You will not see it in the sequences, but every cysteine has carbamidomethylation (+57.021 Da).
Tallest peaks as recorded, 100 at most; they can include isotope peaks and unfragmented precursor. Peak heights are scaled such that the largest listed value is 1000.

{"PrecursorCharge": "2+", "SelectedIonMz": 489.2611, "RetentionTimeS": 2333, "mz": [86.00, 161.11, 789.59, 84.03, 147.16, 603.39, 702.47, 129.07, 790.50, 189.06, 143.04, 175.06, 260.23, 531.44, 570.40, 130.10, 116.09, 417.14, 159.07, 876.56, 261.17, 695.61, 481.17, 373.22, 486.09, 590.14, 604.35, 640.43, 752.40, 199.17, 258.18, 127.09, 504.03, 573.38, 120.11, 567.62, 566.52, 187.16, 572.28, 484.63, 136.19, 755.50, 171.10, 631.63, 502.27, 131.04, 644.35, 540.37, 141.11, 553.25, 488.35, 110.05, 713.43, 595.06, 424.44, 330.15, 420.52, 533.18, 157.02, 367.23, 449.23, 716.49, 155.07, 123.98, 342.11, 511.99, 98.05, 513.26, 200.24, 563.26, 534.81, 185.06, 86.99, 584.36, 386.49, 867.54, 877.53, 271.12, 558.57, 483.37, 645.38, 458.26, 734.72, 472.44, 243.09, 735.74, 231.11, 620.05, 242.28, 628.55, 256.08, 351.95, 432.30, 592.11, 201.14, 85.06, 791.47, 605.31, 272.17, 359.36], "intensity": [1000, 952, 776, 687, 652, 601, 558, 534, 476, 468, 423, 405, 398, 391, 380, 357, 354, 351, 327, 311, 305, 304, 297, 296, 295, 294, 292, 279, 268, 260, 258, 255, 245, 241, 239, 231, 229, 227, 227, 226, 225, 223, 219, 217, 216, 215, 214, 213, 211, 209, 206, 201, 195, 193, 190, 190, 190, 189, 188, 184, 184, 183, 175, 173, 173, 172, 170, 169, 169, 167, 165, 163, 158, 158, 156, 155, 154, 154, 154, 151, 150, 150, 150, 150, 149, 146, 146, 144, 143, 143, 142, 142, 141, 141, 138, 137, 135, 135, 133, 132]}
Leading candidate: TSSVDDILK
Assignment confidence: 99%
Modified residues: none
Chemical formula: C41H72N10O17
Theoretical neutral mass: 976.5077 Da
Mass error: -0.0 ppm
Matched intensity: 30%
Neutral mass: 976.508 Da
Matched peaks:
m/z 86.00: imm L/I
m/z 129.07: y1-H2O
m/z 147.16: y1
m/z 161.11: a2
m/z 171.10: b2-H2O
m/z 189.06: b2
m/z 242.28: y2-H2O
m/z 258.18: b3-H2O
m/z 260.23: y2
m/z 603.39: y5
m/z 604.35: y5 13C
m/z 702.47: y6
m/z 789.59: y7
m/z 790.50: y7 13C
m/z 876.56: y8
m/z 877.53: y8 13C

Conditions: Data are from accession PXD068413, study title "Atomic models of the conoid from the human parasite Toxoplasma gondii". Derived from Toxoplasma gondii. Protease used: trypsin. Tandem mass spectra were obtained on Orbitrap Eclipse. Fragment masses are of low resolution, good to about 0.5 m/z.